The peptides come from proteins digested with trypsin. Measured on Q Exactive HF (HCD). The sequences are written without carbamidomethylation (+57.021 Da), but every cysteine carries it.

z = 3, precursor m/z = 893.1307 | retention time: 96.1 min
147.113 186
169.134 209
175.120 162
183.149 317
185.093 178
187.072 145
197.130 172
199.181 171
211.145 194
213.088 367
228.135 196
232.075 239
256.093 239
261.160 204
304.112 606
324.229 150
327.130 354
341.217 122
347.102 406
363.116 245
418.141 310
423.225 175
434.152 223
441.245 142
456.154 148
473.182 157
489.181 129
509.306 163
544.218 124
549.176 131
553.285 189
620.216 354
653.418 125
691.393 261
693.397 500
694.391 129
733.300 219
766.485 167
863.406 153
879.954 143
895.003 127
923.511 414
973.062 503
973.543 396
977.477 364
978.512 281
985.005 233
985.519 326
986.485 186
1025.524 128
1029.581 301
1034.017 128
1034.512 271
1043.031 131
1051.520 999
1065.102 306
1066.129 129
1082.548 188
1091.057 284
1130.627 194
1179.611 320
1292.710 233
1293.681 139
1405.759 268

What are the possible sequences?
GECAMAIVGGVNILLKPNTSVQFMK - 99%

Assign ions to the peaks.
147.11 (y1+), 187.07 (b2+), 341.22 (internal NIL), 347.10 (b3+), 363.12 (internal CAM), 418.14 (b4+), 434.15 (internal CAMA), 441.25 (internal KPNT), 549.18 (b5+), 553.29 (y4+), 620.22 (b6+), 694.39 (y12-H2O++), 733.30 (b7+), 895.00 (y16++), 923.51 (y17++), 973.06 (y18++), 1029.58 (y19++), 1034.51 (y9-NH3+), 1051.52 (y9+), 1065.10 (y20++), 1130.63 (y21++), 1179.61 (y10+), 1292.71 (y11+)